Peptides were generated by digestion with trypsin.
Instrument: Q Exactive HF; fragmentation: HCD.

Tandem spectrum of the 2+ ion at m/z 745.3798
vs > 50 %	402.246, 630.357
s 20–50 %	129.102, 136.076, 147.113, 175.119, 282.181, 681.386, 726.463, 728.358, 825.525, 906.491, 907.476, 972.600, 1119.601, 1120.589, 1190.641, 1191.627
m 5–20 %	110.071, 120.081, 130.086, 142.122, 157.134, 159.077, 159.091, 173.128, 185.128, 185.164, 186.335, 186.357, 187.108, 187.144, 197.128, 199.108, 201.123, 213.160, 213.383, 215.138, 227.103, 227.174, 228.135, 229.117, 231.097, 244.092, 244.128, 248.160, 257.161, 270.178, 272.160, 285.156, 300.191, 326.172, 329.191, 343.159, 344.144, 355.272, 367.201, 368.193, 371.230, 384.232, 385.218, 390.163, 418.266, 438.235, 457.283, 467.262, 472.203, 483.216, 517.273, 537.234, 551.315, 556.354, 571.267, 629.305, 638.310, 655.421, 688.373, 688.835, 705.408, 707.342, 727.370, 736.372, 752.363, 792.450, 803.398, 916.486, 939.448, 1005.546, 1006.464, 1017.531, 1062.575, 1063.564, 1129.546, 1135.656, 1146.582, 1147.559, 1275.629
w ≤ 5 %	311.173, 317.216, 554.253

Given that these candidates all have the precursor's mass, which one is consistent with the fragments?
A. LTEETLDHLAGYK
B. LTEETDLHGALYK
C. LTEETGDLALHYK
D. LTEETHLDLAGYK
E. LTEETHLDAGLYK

Answer: A (LTEETLDHLAGYK). Matched b and y ions per candidate: 14 for A, 11 for B, 8 for C, 12 for D and 10 for E.

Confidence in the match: 99%
Fragment assignments:
| m/z | ion |
|---|---|
| 110.071 | Imm-H |
| 129.102 | y1-H2O |
| 130.086 | y1-NH3 |
| 136.076 | Imm-Y |
| 147.113 | y1 |
| 187.144 | a2 |
| 197.128 | b2-H2O |
| 215.138 | b2 |
| 326.172 | b3-H2O |
| 367.201 | y3 |
| 438.235 | y4 |
| 551.315 | y5 |
| 629.305 | y11-H2O^2 |
| 638.310 | y11^2 |
| 688.373 | y6 |
| 688.835 | y12^2 |
| 736.372 | precursor-H2O^2 |
| 803.398 | y7 |
| 916.486 | y8 |
| 939.448 | b8 |
| 1017.531 | y9 |
| 1129.546 | y10-NH3 |
| 1146.582 | y10 |
| 1275.629 | y11 |
Likely co-fragmented peptide: GAPEYFVAVVKPGR, charge 2, m/z 745.41; its peaks: y1 175.119, y3 329.191, y5 556.354, y6 655.421, y7 726.463, y8 825.525, y9 972.600, y10 1135.656